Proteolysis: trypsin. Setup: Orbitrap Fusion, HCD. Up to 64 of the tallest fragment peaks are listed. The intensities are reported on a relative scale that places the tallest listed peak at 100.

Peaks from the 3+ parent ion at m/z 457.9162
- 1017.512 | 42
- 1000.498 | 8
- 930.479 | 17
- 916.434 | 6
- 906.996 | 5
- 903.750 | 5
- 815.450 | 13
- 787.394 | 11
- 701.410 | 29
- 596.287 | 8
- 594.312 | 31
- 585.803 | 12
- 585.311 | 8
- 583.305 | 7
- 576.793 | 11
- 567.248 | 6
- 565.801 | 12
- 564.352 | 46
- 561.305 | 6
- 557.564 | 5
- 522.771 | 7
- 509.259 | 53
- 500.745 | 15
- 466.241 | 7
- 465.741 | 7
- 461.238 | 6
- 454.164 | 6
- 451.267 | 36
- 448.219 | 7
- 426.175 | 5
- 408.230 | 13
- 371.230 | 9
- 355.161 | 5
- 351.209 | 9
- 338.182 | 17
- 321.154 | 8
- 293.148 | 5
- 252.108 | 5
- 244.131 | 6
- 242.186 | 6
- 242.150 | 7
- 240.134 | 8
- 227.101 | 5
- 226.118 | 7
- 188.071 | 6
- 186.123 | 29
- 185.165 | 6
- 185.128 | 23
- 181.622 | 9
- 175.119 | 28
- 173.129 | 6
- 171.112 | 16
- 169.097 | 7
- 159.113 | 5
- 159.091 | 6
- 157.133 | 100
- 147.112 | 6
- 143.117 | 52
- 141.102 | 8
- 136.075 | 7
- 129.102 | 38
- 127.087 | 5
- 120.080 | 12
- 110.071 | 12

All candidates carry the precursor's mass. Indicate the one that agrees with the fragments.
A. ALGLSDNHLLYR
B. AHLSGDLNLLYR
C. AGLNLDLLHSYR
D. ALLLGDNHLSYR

A, namely ALGLSDNHLLYR.

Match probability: 99%
Fragment annotation: a_2+ (157.13), y_8++ (509.26), int(LG-CO) (143.12), y_4+ (564.35), y_8+ (1017.51), y_3+ (451.27), y_10++ (594.31), y_5+ (701.41), y_1+ (175.12), b_2+ (185.13), y_2+ (338.18), y_7+ (930.48), int(LG) (171.11), y_8-NH3++ (500.75), y_6+ (815.45), y_6++ (408.23), y_10-NH3++ (585.80), imm. H (110.07), y_9++ (565.80), int(LGLS) (371.23), y_5++ (351.21), y_2-NH3+ (321.15), y_10-H2O++ (585.31), y_7++ isotope (466.24), y_7++ (465.74), imm. Y (136.08), b_3+ (242.15), b_9++ (461.24), int(NH) (252.11)